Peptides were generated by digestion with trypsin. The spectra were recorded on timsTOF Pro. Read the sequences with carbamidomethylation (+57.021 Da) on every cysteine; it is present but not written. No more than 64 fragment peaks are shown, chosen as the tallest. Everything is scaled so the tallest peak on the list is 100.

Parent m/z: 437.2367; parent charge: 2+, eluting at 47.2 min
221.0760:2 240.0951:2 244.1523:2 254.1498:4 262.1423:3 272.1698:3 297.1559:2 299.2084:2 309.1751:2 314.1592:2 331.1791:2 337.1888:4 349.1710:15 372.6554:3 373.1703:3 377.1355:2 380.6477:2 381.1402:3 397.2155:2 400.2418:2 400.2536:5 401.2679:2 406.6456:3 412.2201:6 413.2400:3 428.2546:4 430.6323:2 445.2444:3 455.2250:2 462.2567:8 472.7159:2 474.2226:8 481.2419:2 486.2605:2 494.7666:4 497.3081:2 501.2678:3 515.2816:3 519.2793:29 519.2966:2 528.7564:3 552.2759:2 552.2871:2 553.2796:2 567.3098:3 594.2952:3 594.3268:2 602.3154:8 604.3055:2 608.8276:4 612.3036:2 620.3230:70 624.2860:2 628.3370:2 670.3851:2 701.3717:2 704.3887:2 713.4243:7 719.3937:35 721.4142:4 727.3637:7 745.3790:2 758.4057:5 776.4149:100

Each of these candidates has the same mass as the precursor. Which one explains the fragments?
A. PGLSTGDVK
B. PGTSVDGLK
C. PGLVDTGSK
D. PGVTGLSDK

PGVTGLSDK, option D.

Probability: 99%
Peak identities: 776.41: y_8, 620.32: y_6, 719.39: y_7, 519.28: y_5, 349.17: y_3, 462.26: y_4, 602.32: y_6-H2O, 727.36: b_8, 412.22: b_5, 758.41: y_8-H2O, 337.19: b_4-H2O, 254.15: b_3, 373.17: GLSD internal, 501.27: y_5-H2O, 262.14: y_2, 594.33: b_7-H2O